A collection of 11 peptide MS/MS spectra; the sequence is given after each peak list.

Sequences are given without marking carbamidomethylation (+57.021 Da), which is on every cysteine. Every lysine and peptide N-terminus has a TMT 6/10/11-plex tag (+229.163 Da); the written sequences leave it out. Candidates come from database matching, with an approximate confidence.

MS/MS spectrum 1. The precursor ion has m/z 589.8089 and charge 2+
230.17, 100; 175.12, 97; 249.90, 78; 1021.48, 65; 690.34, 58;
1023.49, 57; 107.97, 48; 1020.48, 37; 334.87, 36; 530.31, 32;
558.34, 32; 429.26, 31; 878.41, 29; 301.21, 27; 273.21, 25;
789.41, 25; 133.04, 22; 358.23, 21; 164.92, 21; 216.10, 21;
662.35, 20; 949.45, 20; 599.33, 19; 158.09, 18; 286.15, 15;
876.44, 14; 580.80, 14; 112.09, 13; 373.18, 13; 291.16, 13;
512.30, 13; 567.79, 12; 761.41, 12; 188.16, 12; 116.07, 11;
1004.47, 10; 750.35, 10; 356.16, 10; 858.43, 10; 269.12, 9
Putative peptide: AGATCVSQR
Probability: 0.99
Not ruled out: none found
Modifications: only the fixed ones
Theoretical neutral mass: 1177.6076 Da
Backbone bonds with an ion: 8 of 8
Order taken from the database: none
Peak identities: 112.09 Imm-R-NH3 | 133.04 Imm-C(cam) | 158.09 y1-NH3 | 175.12 y1 | 230.17 tag ion | 273.21 a1 | 286.15 y2-NH3 | 301.21 b1 | 358.23 b2 | 373.18 y3-NH3 | 429.26 b3 | 512.30 b4-H2O | 530.31 b4 | 580.80 precursor-H2O 2+ | 662.35 a5 | 690.34 b5 | 750.35 y6 | 761.41 a6 | 789.41 b6 | 858.43 b7-H2O | 876.44 b7 | 878.41 y8

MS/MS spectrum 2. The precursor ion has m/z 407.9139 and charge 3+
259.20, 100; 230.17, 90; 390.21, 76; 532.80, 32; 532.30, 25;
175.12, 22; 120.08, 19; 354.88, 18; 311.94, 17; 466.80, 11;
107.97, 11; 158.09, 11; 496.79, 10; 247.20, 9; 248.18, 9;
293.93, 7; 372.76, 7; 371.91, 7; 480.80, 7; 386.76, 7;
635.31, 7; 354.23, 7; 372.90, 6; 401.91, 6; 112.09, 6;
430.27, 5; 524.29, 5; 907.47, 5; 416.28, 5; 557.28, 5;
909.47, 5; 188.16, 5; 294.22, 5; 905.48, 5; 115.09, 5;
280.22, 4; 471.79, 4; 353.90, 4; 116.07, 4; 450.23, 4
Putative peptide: KGQSTSR
Probability: 0.90
Not ruled out: none found
Modifications: only the fixed ones
Theoretical neutral mass: 1220.7243 Da
Backbone bonds with an ion: 5 of 6
Order taken from the database: G2-Q3
Peak identities: 112.09 Imm-R-NH3 | 158.09 y1-NH3 | 175.12 y1 | 230.17 tag ion | 294.22 b1 2+ | 386.76 b3 2+ | 401.91 precursor-H2O 3+ | 430.27 b4 2+ | 450.23 y4 | 471.79 b5-H2O 2+ | 480.80 b5 2+ | 635.31 y6

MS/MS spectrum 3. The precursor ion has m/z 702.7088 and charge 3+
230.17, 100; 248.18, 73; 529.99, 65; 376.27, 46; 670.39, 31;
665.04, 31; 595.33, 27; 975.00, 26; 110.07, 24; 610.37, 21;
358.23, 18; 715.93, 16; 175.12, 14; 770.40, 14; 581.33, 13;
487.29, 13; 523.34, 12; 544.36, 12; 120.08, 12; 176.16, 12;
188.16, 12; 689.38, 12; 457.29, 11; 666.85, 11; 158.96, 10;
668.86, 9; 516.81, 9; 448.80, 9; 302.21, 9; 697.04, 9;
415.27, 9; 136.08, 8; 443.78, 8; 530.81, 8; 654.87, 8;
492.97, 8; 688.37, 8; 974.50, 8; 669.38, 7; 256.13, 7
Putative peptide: KNQGSSEFCSFK
Probability: 0.99
Not ruled out: none found
Modifications: only the fixed ones
Theoretical neutral mass: 2105.1184 Da
Backbone bonds with an ion: 9 of 11
Order taken from the database: K1-Q3
Peak identities: 120.08 Imm-F | 230.17 tag ion | 376.27 y1 | 415.27 b3 2+ | 443.78 b4 2+ | 487.29 b5 2+ | 523.34 y2 | 530.81 b6 2+ | 595.33 b7 2+ | 610.37 y3 | 668.86 b8 2+ | 697.04 precursor-NH3 3+ | 770.40 y4

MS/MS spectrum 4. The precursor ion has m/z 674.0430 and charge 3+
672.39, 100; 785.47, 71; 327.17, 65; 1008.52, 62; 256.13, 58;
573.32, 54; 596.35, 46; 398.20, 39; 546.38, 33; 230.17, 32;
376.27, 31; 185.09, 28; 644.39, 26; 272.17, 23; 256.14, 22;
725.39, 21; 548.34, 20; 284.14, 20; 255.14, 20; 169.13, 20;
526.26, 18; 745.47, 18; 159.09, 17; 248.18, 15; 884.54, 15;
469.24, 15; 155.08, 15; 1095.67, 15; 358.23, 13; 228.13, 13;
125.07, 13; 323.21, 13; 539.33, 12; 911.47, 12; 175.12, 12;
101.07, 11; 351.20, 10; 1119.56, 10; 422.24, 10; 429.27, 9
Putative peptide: QASGVLVQPWEGPGLPR
Probability: 0.99
Not ruled out: none found
Modifications: only the fixed ones
Theoretical neutral mass: 2019.1104 Da
Backbone bonds with an ion: 13 of 16
Order taken from the database: S3-G4, P13-L15
Peak identities: 101.07 Imm-Q | 155.08 internal-GP | 159.09 Imm-W | 175.12 y1 | 228.13 internal-VQ | 230.17 tag ion | 255.14 y2-NH3 | 256.14 internal-PW-CO | 272.17 y2 | 284.14 internal-PW | 358.23 b1 | 429.27 b2 | 539.33 y5 | 573.32 b4 | 596.35 y6 | 644.39 a5 | 672.39 b5 | 725.39 y7 | 785.47 b6 | 884.54 b7 | 911.47 y8 | 1008.52 y9 | 1119.56 y10-NH3

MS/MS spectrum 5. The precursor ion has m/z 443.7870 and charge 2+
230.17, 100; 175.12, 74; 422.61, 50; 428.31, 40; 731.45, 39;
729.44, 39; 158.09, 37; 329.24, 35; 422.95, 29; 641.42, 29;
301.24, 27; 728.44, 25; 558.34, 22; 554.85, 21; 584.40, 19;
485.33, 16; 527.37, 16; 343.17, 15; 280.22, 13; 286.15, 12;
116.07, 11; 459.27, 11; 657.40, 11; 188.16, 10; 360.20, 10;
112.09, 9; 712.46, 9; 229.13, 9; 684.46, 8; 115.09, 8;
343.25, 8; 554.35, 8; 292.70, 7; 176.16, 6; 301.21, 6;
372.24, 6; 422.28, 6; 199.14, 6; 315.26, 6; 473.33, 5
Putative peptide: VVVGGAR
Probability: 0.99
Not ruled out: none found
Modifications: only the fixed ones
Theoretical neutral mass: 885.5599 Da
Backbone bonds with an ion: 6 of 6
Order taken from the database: none
Peak identities: 112.09 Imm-R-NH3 | 158.09 y1-NH3 | 175.12 y1 | 199.14 internal-VV | 229.13 y2-NH3 | 230.17 tag ion | 286.15 y3-NH3 | 301.24 a1 | 329.24 b1 | 343.17 y4-NH3 | 360.20 y4 | 428.31 b2 | 459.27 y5 | 527.37 b3 | 558.34 y6 | 584.40 b4 | 641.42 b5 | 684.46 a6 | 712.46 b6

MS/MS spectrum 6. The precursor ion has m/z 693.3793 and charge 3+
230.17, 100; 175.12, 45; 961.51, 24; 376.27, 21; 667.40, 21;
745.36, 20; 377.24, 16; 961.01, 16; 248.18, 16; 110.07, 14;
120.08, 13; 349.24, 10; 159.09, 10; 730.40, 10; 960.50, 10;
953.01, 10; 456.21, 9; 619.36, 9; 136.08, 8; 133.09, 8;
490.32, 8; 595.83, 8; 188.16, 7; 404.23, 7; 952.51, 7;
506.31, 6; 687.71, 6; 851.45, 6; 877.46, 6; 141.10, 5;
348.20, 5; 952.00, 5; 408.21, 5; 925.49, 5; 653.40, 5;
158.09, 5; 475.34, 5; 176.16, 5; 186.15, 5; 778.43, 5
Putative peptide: FLEGNSVKPASWER
Probability: 0.90
Not ruled out: none found
Modifications: only the fixed ones
Theoretical neutral mass: 2077.1362 Da
Backbone bonds with an ion: 6 of 13
Order taken from the database: G4-S6, V7-K8, P9-E13
Peak identities: 120.08 Imm-F | 158.09 y1-NH3 | 159.09 Imm-W | 175.12 y1 | 230.17 tag ion | 349.24 a1 | 377.24 b1 | 490.32 b2 | 619.36 b3 | 667.40 b8 2+ | 687.71 precursor-NH3 3+ | 730.40 y11 2+ | 745.36 y6 | 851.45 y13 2+ | 877.46 b6 | 952.51 b13 2+ | 953.01 b13 2+ iso1

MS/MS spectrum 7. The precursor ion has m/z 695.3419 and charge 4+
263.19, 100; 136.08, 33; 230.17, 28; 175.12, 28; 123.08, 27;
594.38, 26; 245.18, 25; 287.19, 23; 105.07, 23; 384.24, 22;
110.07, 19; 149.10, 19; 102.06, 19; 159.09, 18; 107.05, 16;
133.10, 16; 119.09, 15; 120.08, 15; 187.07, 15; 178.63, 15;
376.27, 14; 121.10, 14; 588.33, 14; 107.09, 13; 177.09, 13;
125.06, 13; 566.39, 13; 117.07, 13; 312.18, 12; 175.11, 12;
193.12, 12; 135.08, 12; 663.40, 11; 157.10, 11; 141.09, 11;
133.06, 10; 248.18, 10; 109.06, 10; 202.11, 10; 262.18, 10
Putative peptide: GPPLSEGEELVM(+15.99)DEEAYVLYHR
Probability: 0.90
Not ruled out: none found
Modifications: oxidation on M12
Theoretical neutral mass: 2777.3421 Da
Backbone bonds with an ion: 6 of 21
Order taken from the database: P3-L4, S5-V18, L19-Y20
Peak identities: 102.06 Imm-E | 110.07 Imm-H | 136.08 Imm-Y | 175.12 y1 | 230.17 tag ion | 287.19 b1 | 312.18 y2 | 384.24 b2 | 566.39 a4 | 588.33 y4 | 594.38 b4 | 663.40 b5-H2O

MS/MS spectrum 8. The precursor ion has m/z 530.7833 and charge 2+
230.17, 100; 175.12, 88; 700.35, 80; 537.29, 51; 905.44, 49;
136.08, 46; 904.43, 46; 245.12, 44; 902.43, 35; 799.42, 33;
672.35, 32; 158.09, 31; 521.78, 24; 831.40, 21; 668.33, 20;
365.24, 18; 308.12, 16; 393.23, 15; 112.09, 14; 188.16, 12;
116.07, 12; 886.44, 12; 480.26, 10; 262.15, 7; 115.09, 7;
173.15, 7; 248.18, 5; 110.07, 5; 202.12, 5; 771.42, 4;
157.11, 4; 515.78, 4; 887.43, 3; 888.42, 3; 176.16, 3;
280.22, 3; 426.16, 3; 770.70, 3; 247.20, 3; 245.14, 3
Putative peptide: YSGYVSR
Probability: 0.99
Not ruled out: none found
Modifications: only the fixed ones
Theoretical neutral mass: 1059.5552 Da
Backbone bonds with an ion: 6 of 6
Order taken from the database: none
Peak identities: 112.09 Imm-R-NH3 | 136.08 Imm-Y | 157.11 y1-H2O | 158.09 y1-NH3 | 175.12 y1 | 230.17 tag ion | 245.12 y2-NH3 | 262.15 y2 | 308.12 internal-SGY | 365.24 a1 | 393.23 b1 | 480.26 b2 | 521.78 precursor-H2O 2+ | 537.29 b3 | 668.33 y6 | 672.35 a4 | 700.35 b4 | 771.42 a5 | 799.42 b5 | 886.44 b6

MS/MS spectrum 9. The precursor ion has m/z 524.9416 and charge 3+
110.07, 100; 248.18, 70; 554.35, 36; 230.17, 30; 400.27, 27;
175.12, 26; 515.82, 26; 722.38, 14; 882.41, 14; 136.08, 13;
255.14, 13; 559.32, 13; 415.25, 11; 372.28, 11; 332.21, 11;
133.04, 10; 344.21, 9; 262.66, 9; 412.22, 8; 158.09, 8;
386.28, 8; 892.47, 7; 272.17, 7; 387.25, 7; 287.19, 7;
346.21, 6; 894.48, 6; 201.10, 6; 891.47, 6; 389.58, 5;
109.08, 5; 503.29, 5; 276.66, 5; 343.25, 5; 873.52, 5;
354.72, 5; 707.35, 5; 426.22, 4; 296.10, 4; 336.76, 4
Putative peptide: GIPGHCYSSLPR
Probability: 0.99
Not ruled out: none found
Modifications: only the fixed ones
Theoretical neutral mass: 1571.8081 Da
Backbone bonds with an ion: 8 of 11
Order taken from the database: P3-G4, S8-L10
Peak identities: 110.07 Imm-H | 133.04 Imm-C(cam) | 136.08 Imm-Y | 158.09 y1-NH3 | 175.12 y1 | 230.17 tag ion | 255.14 y2-NH3 | 272.17 y2 | 287.19 b1 | 346.21 b5 2+ | 372.28 a2 | 400.27 b2 | 426.22 b6 2+ | 554.35 b4 | 559.32 y5 | 722.38 y6 | 882.41 y7

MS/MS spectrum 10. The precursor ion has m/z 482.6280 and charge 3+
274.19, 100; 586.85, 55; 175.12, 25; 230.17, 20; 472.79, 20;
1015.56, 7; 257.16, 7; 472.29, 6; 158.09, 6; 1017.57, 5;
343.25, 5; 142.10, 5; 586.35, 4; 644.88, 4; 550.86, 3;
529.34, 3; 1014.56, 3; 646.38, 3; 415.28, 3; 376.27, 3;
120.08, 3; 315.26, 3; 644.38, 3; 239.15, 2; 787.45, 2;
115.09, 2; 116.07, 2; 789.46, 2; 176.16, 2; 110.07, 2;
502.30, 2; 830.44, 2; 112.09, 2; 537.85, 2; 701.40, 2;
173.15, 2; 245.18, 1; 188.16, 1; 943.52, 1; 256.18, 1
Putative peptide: LEKDLDVR
Probability: 0.99
Not ruled out: none found
Modifications: only the fixed ones
Theoretical neutral mass: 1444.8655 Da
Backbone bonds with an ion: 7 of 7
Order taken from the database: none
Peak identities: 112.09 Imm-R-NH3 | 158.09 y1-NH3 | 175.12 y1 | 230.17 tag ion | 256.18 y2-H2O | 257.16 y2-NH3 | 274.19 y2 | 315.26 a1 | 343.25 b1 | 415.28 b3 2+ | 472.29 b2 | 472.79 b4 2+ | 502.30 y4 | 529.34 b5 2+ | 586.85 b6 2+ | 701.40 internal-KDLD

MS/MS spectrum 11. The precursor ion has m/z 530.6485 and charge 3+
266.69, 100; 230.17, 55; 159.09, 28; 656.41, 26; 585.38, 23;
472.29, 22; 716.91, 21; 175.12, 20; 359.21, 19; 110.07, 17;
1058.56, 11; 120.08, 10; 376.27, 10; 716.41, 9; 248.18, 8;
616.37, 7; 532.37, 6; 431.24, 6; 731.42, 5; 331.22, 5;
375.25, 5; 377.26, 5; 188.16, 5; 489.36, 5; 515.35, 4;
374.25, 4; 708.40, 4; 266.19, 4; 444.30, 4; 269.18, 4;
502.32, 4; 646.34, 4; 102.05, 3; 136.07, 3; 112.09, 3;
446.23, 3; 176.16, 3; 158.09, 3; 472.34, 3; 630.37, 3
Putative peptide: ELLAWTDKR
Probability: 0.99
Not ruled out: none found
Modifications: only the fixed ones
Theoretical neutral mass: 1588.9343 Da
Backbone bonds with an ion: 6 of 8
Order taken from the database: W5-D7
Peak identities: 102.05 Imm-E | 112.09 Imm-R-NH3 | 158.09 y1-NH3 | 159.09 Imm-W | 175.12 y1 | 230.17 tag ion | 266.69 y2 2+ | 331.22 a1 | 359.21 b1 | 444.30 a2 | 472.29 b2 | 515.35 y2-NH3 | 532.37 y2 | 585.38 b3 | 616.37 y8 2+ | 630.37 y3-NH3 | 656.41 b4 | 731.42 y4-NH3 | 1058.56 b7

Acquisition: The sample was taken from Mus musculus. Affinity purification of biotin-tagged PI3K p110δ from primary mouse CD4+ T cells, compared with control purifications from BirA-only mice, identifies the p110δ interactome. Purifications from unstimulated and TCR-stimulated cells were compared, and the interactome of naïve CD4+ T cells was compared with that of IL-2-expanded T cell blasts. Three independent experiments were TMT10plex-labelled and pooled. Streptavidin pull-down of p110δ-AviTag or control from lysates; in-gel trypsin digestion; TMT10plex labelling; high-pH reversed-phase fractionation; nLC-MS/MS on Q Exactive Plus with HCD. enzyme=trypsin. Spectra were acquired by HCD fragmentation; the instrument was Q Exactive Plus.